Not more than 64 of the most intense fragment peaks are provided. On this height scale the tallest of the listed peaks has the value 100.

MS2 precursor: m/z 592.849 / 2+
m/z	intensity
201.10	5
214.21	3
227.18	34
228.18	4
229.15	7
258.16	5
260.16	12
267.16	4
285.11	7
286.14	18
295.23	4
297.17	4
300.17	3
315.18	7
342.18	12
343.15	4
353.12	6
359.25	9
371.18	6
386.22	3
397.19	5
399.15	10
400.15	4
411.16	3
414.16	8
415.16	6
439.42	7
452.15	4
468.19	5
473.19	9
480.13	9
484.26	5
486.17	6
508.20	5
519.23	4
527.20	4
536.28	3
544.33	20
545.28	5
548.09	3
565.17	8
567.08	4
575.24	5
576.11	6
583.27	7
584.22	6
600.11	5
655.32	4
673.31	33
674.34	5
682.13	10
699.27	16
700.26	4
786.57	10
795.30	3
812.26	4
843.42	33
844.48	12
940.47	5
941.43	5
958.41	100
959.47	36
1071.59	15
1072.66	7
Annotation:
mz,ion
260.16,y2
359.25,y3
473.19,y4
544.33,y5
673.31,y6
786.57,y7
843.42,y8
958.41,y9
480.13,y9 2+
1071.59,y10
536.28,y10 2+
227.18,b2
342.18,b3
399.15,b4
655.32,y6-H2O
940.47,y9-H2O
941.43,y9-NH3
371.18,a4
484.26,a5
400.15,b4 iso1
545.28,y5 iso1
674.34,y6 iso1
844.48,y8 iso1
959.47,y9 iso1
1072.66,y10 iso1
Top hit: LLDGLEANVIK
Match confidence: very high, 99%
Other candidates: none
Modifications: none; Calculated mass: 1183.6812 Da; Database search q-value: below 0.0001; Source protein: ESX secretion system protein YukC (yukC, P71070); Observed mass: 1183.683 Da; Stretches of unproven order: I10-K11

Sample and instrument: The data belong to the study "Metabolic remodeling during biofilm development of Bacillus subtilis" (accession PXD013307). Species sampled: Bacillus subtilis subsp. subtilis NCIB 3610 = ATCC 6051 = DSM 10. Experimental condition: strain: NCIB 3610; material: pellicle biofilm cells; time: 32 h. Digestion of the proteins employed trypsin. The fragments were produced by HCD. Expect fragment mass errors of up to 0.5 m/z.